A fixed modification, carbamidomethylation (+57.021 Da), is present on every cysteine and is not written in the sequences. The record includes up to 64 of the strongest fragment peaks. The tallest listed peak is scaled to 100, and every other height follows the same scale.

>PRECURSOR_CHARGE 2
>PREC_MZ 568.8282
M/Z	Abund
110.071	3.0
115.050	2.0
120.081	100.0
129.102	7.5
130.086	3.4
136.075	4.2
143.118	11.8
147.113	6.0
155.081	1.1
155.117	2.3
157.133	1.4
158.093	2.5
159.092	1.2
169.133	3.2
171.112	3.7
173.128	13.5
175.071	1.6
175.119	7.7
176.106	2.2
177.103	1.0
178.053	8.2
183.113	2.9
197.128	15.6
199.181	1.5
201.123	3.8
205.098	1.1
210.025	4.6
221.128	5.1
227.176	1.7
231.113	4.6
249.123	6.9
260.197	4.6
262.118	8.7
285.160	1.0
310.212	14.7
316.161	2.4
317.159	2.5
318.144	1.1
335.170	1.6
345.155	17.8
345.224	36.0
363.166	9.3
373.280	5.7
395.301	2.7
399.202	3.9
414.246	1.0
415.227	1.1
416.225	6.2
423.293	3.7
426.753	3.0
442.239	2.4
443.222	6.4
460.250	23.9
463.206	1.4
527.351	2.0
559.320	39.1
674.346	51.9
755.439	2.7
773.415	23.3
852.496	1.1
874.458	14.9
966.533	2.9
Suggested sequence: AVGGPPMPLAVK (prob. 90%)
Modifications: none; Chemical formula: C52H89N13O13S; Monoisotopic mass: 1135.6424 Da; Precursor error: -0.4 ppm; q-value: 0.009; Precursor neutral mass: 1135.642 Da
Fragment ions:
y1-H2O: 129.102
y1-NH3: 130.086
a2: 143.118
y1: 147.113
b2: 171.112
b4: 285.160
y8(2+): 426.753
y5: 527.351
y7: 755.439
y8: 852.496
y10: 966.533

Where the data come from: Protease for the digest: trypsin. The mass spectrometer was Orbitrap Fusion. Where isotope peaks gave a fragment's charge, it was converted to its singly charged m/z.